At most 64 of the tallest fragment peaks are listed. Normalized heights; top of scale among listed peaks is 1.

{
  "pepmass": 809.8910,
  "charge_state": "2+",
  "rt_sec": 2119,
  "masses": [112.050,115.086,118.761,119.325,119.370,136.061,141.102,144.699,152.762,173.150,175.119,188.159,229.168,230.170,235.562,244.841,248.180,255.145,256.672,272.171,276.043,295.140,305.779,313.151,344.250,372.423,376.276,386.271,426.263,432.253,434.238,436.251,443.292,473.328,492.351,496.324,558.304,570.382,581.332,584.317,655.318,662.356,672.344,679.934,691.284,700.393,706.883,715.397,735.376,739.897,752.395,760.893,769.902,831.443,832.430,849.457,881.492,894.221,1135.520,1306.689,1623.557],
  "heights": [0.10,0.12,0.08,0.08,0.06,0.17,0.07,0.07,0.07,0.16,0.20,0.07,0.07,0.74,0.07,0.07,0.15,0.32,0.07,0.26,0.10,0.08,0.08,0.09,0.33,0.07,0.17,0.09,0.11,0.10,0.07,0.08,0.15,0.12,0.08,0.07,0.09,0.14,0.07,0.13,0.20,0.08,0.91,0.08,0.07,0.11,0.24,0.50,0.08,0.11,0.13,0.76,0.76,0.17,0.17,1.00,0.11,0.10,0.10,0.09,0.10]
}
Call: [TMT6plex]-RGC[Carbamidomethyl]S[Phospho]PPAPAGSPR
Certainty: firm, 99%
Mods: a TMT 6/10/11-plex tag on the N-terminus, carbamidomethylation on C3 and phosphorylation on S4 | Molecular formula: C61[13C]4H109N21[15N]O22PS | Calculated mass: 1617.7650 Da | Precursor mass error: +1.5 ppm | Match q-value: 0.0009 | From protein: Protein FAM117A (FAM117A, Q9C073) | Location: 26-38 | Protein's organism: Homo sapiens | Measured neutral mass: 1617.767 Da
Explained peaks:
* 175.119 = y1
* 230.170 = whole tag
* 255.145 = y2-NH3
* 272.171 = y2
* 313.151 = PAGS internal
* 386.271 = b1
* 426.263 = b2-NH3
* 434.238 = PPAPA internal
* 443.292 = b2
* 584.317 = y6
* 672.344 = b4-H3PO4
* 735.376 = y8-NH3
* 760.893 = precursor-H3PO4^2
* 831.443 = y9-H2O
* 832.430 = y9-NH3
* 849.457 = y9
* 1135.520 = y12-H3PO4

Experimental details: The analysed material came from Homo sapiens. Experimental condition: strain: HuCCT1; material: biliary tract cancer cells; extract: IMAC phosphopeptide enrichment. Digestion protease: trypsin. MS used: Q Exactive.